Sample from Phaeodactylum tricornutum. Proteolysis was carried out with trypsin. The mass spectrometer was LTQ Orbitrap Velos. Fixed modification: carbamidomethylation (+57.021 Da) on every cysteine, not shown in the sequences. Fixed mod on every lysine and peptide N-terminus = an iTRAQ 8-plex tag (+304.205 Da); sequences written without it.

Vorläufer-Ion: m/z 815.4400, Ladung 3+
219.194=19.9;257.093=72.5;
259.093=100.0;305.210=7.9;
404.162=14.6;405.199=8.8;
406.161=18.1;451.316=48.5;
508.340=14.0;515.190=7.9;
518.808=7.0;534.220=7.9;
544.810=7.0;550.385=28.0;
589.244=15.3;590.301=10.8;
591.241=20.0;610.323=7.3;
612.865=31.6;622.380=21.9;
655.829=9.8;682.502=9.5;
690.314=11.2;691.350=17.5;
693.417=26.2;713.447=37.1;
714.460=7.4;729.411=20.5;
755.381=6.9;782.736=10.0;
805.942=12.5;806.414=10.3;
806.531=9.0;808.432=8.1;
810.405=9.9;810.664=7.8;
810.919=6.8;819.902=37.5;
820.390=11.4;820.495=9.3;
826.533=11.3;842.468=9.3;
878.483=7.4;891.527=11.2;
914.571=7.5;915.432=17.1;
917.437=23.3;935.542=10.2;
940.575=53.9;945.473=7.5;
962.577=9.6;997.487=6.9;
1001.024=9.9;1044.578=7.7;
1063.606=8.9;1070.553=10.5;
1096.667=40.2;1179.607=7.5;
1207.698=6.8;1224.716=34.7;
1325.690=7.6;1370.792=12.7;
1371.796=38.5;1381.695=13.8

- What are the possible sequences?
  LAM(ox)LAAAGCMAQELANGK, probability 0.99

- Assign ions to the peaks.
  451.316 = y1, 693.417 = y4, 622.380 = y3, 508.340 = y2, 1381.695 = b11, 891.527 = b6, 935.542 = y6, 962.577 = b7, 820.495 = b5, 1063.606 = y7, 305.210 = tag ion, 1179.607 = b9

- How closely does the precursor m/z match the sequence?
  The computed m/z is 815.4355; the error is therefore +5.5 ppm.